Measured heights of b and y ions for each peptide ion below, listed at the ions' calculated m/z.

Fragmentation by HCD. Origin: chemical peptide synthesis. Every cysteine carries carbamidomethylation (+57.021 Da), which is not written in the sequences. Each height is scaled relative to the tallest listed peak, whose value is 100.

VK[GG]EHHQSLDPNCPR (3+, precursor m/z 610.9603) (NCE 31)
mz 272.172 intensity 3 y2
mz 322.153 intensity 17 y5^2+
mz 342.214 intensity 4 b2
mz 373.191 intensity 6 b5^2+
mz 379.666 intensity 3 y6^2+
mz 432.202 intensity 3 y3
mz 437.220 intensity 20 b6^2+
mz 471.256 intensity 3 b3
mz 480.736 intensity 18 b7^2+
mz 537.278 intensity 10 b8^2+
mz 543.753 intensity 2 y9^2+
mz 546.245 intensity 6 y4
mz 594.791 intensity 59 b9^2+
mz 608.315 intensity 7 b4
mz 612.283 intensity 13 y10^2+
mz 643.298 intensity 100 y5
mz 680.812 intensity 9 y11^2+
mz 700.339 intensity 2 b11^2+
mz 745.334 intensity 22 y12^2+
mz 758.325 intensity 21 y6
mz 780.355 intensity 2 b12^2+
mz 866.403 intensity 17 y13^2+
mz 871.409 intensity 11 y7
mz 958.441 intensity 23 y8
mz 960.465 intensity 2 b7
mz 1086.500 intensity 6 y9
mz 1188.576 intensity 6 b9
mz 1223.559 intensity 1 y10

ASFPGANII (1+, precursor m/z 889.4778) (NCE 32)
mz 245.186 intensity 4 y2
mz 306.145 intensity 3 b3
mz 359.229 intensity 2 y3
mz 460.219 intensity 5 b5
mz 531.256 intensity 7 b6
mz 584.340 intensity 100 y6
mz 645.299 intensity 8 b7
mz 731.409 intensity 15 y7
mz 758.383 intensity 6 b8

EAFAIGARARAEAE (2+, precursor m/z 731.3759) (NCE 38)
mz 148.060 intensity 11 y1
mz 201.087 intensity 64 b2
mz 219.098 intensity 6 y2
mz 348.155 intensity 57 b3
mz 419.193 intensity 27 b4
mz 437.230 intensity 2 y8^2+
mz 465.741 intensity 6 y9^2+
mz 522.283 intensity 24 y10^2+
mz 532.277 intensity 2 b5
mz 557.809 intensity 12 b11^2+
mz 575.278 intensity 4 y5
mz 622.331 intensity 33 b12^2+
mz 631.336 intensity 20 y12^2+
mz 646.315 intensity 11 y6
mz 657.849 intensity 13 b13^2+
mz 666.855 intensity 100 y13^2+
mz 802.417 intensity 2 y7
mz 816.436 intensity 3 b8
mz 930.475 intensity 8 y9
mz 1043.559 intensity 4 y10
mz 1114.596 intensity 4 y11

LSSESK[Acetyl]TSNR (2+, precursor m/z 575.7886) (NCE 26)
mz 175.119 intensity 11 y1
mz 201.123 intensity 58 b2
mz 288.155 intensity 3 b3
mz 289.162 intensity 14 y2
mz 367.693 intensity 10 y6^2+
mz 376.194 intensity 33 y3
mz 417.198 intensity 15 b4
mz 432.215 intensity 5 y7^2+
mz 475.731 intensity 61 y8^2+
mz 477.242 intensity 75 y4
mz 504.230 intensity 4 b5
mz 519.247 intensity 38 y9^2+
mz 647.347 intensity 38 y5
mz 674.336 intensity 5 b6
mz 734.379 intensity 100 y6
mz 775.383 intensity 2 b7
mz 863.422 intensity 37 y7
mz 950.454 intensity 93 y8
mz 1037.486 intensity 48 y9

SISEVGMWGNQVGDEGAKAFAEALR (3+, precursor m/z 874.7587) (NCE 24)
mz 175.119 intensity 3 y1
mz 201.123 intensity 13 b2
mz 288.155 intensity 5 b3
mz 359.240 intensity 1 y3
mz 417.198 intensity 17 b4
mz 516.266 intensity 10 b5
mz 573.288 intensity 4 b6
mz 581.814 intensity 3 y11^2+
mz 639.328 intensity 3 y12^2+
mz 667.839 intensity 9 y13^2+
mz 704.328 intensity 5 b7
mz 706.388 intensity 3 y6
mz 717.373 intensity 6 y14^2+
mz 777.425 intensity 4 y7
mz 781.402 intensity 6 y15^2+
mz 838.424 intensity 12 y16^2+
mz 866.934 intensity 68 y17^2+
mz 890.408 intensity 4 b8
mz 947.429 intensity 1 b9
mz 959.974 intensity 65 y18^2+
mz 1025.494 intensity 22 y19^2+
mz 1033.579 intensity 3 y10
mz 1054.005 intensity 100 y20^2+
mz 1103.539 intensity 25 y21^2+
mz 1162.621 intensity 4 y11
mz 1168.060 intensity 5 y22^2+
mz 1211.576 intensity 19 y23^2+
mz 1334.670 intensity 4 y13

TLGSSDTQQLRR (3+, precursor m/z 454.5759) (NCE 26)
mz 215.139 intensity 7 b2
mz 401.238 intensity 5 y6^2+
mz 502.268 intensity 2 y8^2+
mz 545.784 intensity 4 y9^2+
mz 574.294 intensity 100 y10^2+
mz 630.836 intensity 6 y11^2+

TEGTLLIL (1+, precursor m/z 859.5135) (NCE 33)
mz 231.098 intensity 61 b2
mz 245.186 intensity 22 y2
mz 288.119 intensity 67 b3
mz 389.167 intensity 67 b4
mz 502.251 intensity 100 b5
mz 615.335 intensity 100 b6
mz 728.419 intensity 25 b7

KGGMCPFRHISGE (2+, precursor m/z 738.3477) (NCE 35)
mz 148.060 intensity 38 y1
mz 186.124 intensity 8 b2
mz 205.082 intensity 10 y2
mz 243.145 intensity 6 b3
mz 292.114 intensity 8 y3
mz 374.186 intensity 10 b4
mz 405.198 intensity 4 y4
mz 467.723 intensity 10 b8^2+
mz 534.216 intensity 17 b5
mz 536.252 intensity 33 b9^2+
mz 542.257 intensity 19 y5
mz 551.759 intensity 15 y9^2+
mz 592.794 intensity 40 b10^2+
mz 636.310 intensity 19 b11^2+
mz 698.358 intensity 17 y6
mz 845.426 intensity 12 y7
mz 934.439 intensity 17 b8
mz 942.479 intensity 100 y8
mz 1071.498 intensity 15 b9
mz 1102.510 intensity 50 y9
mz 1290.572 intensity 17 y11
mz 1347.593 intensity 46 y12

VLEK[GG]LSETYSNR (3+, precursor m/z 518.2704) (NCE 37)
mz 175.119 intensity 19 y1
mz 213.160 intensity 25 b2
mz 289.162 intensity 8 y2
mz 342.202 intensity 4 b3
mz 376.194 intensity 65 y3
mz 539.257 intensity 71 y4
mz 640.305 intensity 84 y5
mz 769.348 intensity 39 y6
mz 856.380 intensity 100 y7
mz 969.464 intensity 69 y8
mz 1211.601 intensity 6 y9